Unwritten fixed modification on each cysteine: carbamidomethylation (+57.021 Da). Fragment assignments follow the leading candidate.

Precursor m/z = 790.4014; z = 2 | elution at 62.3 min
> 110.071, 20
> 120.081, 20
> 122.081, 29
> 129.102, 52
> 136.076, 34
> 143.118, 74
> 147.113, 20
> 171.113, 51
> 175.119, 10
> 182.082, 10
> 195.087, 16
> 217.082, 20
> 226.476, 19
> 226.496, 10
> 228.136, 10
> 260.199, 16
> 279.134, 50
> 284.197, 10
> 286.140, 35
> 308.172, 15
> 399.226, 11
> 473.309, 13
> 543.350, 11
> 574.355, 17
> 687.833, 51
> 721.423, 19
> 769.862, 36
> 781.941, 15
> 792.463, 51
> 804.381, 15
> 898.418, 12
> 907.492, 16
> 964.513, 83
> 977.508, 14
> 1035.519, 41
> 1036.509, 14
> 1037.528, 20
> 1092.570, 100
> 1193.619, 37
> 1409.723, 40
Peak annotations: y12 (1092.570), y10 (964.513), a2 (143.118), y1-H2O (129.102), y8 (792.463), b2 (171.113), y13 (1193.619), b3 (286.140), y1 (147.113), imm F (120.081), internal-DT (217.082), y7 (721.423), y6 (574.355), y9 (907.492), y2 (260.199), y5 (473.309)
Proposed sequence: AVDTTGAGDAFTGGVLK, probability 0.99
Modified residues: none | Calculated mass: 1578.7890 Da | Bonds covered: 12 of 16 | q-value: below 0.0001

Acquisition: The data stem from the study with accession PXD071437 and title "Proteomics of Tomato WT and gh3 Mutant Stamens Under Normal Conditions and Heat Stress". Sample organism: Solanum lycopersicum. Proteomes of tomato Micro-Tom wild type and gh3 mutant stamens are compared. Stamens from 10 mm buds were sampled under normal conditions and after 5 days of heat stress. The design tests genotype and heat effects. Sample details: strain: Micro-Tom; material: stamens from 10 mm floral buds. The digest was prepared with trypsin. Run on Q Exactive.